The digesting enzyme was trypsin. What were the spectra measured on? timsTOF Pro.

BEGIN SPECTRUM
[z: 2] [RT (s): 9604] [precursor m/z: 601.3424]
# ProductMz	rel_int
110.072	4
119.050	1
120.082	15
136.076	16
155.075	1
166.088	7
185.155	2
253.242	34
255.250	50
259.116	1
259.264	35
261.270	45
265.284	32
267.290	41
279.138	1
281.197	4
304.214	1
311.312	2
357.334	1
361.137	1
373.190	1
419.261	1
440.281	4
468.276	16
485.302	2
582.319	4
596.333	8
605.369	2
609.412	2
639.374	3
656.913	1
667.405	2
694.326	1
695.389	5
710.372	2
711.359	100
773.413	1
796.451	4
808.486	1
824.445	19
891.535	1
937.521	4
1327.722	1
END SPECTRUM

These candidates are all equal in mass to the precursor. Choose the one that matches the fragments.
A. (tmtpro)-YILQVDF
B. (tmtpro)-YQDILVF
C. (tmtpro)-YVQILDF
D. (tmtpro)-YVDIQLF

B, sequence (tmtpro)-YQDILVF.

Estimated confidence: strong, 95%
Labelled peaks: y1 166.088, b1 468.276, b2 596.333, b3 711.359, b4 824.445, b5 937.521, b3-NH3 694.326, a1 440.281, a4 796.451, imm. F 120.082, imm. Y 136.076